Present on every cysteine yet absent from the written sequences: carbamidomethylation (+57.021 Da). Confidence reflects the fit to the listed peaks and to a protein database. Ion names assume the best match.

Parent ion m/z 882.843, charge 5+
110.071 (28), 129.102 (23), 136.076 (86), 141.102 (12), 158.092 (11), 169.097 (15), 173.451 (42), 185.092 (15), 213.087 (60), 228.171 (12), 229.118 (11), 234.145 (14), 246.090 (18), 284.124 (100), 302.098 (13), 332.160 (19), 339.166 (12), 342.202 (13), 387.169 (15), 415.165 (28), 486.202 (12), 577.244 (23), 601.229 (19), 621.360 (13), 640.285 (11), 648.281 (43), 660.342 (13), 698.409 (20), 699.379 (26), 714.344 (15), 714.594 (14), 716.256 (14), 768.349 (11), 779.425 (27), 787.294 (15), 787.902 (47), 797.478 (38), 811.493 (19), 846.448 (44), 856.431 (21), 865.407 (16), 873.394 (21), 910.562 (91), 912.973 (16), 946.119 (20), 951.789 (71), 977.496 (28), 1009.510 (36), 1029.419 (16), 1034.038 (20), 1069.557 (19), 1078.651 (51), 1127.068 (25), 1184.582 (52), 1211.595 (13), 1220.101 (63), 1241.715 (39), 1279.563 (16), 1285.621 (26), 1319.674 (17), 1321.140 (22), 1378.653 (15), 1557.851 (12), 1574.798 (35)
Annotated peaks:
- y2, 234.145
- y6, 699.379
- y7, 846.448
- y8, 1009.510
- y11, 1319.674
- y11^2, 660.342
- y14, 1574.798
- y14^2, 787.902
- y15^2, 856.431
- y16^2, 912.973
- y17^2, 977.496
- y18^2, 1034.038
- y19^2, 1069.557
- y20^2, 1127.068
- y21^2, 1184.582
- y22^2, 1220.101
- y23^2, 1285.621
- y24^2, 1321.140
- y25^2, 1378.653
- y26^3, 951.789
- b2, 228.171
- b6, 698.409
- b7, 797.478
- b8, 910.562
- b10, 1078.651
- b11, 1241.715
- b11^2, 621.360
- b14^2, 779.425
- y1-H2O, 129.102
- y22-NH3^2, 1211.595
- internal PA-CO, 141.102
- internal PA, 169.097
- internal PD-CO, 185.092
- internal PD, 213.087
- internal VE, 229.118
- internal MN, 246.090
- internal APD, 284.124
- internal ADD, 302.098
- internal PAY, 332.160
- internal VEL, 342.202
- internal PDAM, 415.165
- internal PDAMA, 486.202
- internal PAYMN, 577.244
- internal PDAMAD, 601.229
- internal PAYMNA, 648.281
- imm. H, 110.071
- imm. Y, 136.076
Sequences that fit:
1. VKVELEVLPAYMNAPDAMADDAIEIHPGTPNVYFTNHISK | 0.99
Theoretical neutral mass: 4409.1712 Da | Matched intensity: 84% | Species: Sulfurospirillum multivorans | Stretches of unproven order: V1-K2, V3-E6, P9-A10, M12-A14, P27-T29, P30-V32, T35-I38, S39-K40

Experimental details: Species in the dataset: Sulfurospirillum multivorans and Sulfurospirillum cavolei NBRC 109482. The sample: material: cells; extract: crude extract, short SDS gel cleanup. Digestion of the proteins employed trypsin. Which instrument and fragmentation? Orbitrap Fusion and HCD.